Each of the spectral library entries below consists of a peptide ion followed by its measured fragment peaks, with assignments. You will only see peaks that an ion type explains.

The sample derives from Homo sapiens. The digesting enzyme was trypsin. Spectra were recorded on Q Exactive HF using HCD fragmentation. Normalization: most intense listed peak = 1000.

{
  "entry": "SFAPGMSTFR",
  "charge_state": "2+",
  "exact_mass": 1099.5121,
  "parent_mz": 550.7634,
  "peaks": [[112.09, 24, "imm(R-NH3)"], [120.08, 1000, "imm(F)"], [158.09, 50, "y1-NH3"], [175.12, 197, "y1"], [207.11, 460, "a2"], [235.11, 235, "b2"], [306.15, 137, "b3"], [316.17, 613, "int. FAP"], [322.19, 32, "y2"], [398.20, 87, "y7(2+)"], [510.27, 37, "y4"], [641.31, 38, "y5"], [698.33, 127, "y6"], [795.38, 199, "y7"], [866.42, 45, "y8"]]
}
Est. probability: 99%